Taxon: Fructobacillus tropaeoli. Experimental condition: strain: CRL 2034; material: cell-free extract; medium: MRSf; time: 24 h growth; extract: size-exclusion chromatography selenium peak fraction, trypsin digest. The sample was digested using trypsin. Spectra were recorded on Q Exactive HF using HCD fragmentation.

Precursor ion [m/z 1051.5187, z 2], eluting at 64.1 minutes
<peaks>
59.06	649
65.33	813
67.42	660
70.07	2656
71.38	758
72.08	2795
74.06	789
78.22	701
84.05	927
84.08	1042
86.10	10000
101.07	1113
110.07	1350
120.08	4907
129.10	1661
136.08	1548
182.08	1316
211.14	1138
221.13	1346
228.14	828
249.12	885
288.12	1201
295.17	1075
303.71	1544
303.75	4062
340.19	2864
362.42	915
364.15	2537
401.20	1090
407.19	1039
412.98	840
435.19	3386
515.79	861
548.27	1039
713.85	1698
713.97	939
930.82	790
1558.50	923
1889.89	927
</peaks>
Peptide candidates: {"FTDAISDVYAADKAPLEIY": "fairly confident"}
Modified residues: none
Precursor mass error: -1.3 ppm
Explained intensity: 66%
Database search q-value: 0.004
Taxon: Fructobacillus tropaeoli
Fragment matches:
mz,ion
70.07,immonium P
72.08,immonium V
74.06,immonium T
84.05,immonium E-H2O
84.08,immonium K-NH3
86.10,immonium L/I
120.08,immonium F
136.08,immonium Y
182.08,y1
211.14,int PL
221.13,a2
249.12,b2
288.12,int TDA
295.17,y2
340.19,int PLE
364.15,b3
401.20,int TDAI
407.19,a4
435.19,b4
548.27,b5